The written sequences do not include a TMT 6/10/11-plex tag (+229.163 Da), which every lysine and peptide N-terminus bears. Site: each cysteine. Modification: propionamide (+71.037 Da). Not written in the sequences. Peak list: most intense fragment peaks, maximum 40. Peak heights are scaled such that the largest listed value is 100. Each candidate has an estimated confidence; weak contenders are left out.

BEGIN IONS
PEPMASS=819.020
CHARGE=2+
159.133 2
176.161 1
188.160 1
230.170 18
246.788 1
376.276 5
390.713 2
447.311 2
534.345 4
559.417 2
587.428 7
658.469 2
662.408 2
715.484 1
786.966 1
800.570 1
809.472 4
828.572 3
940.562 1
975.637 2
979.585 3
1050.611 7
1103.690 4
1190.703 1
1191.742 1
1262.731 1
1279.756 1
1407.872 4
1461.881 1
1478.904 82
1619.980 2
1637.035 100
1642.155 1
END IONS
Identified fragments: {"230.170": "cleaved tag", "376.276": "y1", "447.311": "y2", "534.345": "y3", "587.428": "b1", "658.469": "b2", "662.408": "y4", "715.484": "b3", "809.472": "y5", "828.572": "b4", "975.637": "b5", "979.585": "y7", "1050.611": "y8", "1103.690": "b6", "1637.035": "p"}
First choice: KAGIFQSAK
Probability: 99%
Not ruled out: none close
Mods: only the fixed ones | Formula: C67[13C]12H132N15[15N]3O18 | Calculated monoisotopic mass: 1636.0281 Da | Intensity explained: 61% | Backbone bonds with an ion: 8 of 8 | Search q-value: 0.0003 | Protein: Cytochrome c oxidase subunit 6C (Cox6c, Q9CPQ1) | Order taken from the database: none

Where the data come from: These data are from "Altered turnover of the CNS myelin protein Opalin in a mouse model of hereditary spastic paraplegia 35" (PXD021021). The material is from Mus musculus. Recorded for this sample: material: brain myelin; mixed conditions: wild type and FA2H knockout at 6, 13 and 17 months. Protein cleavage by trypsin. Spectrometer: LTQ Orbitrap Velos. Fragment peaks have been charge-reduced to 1+ wherever their charge could be determined.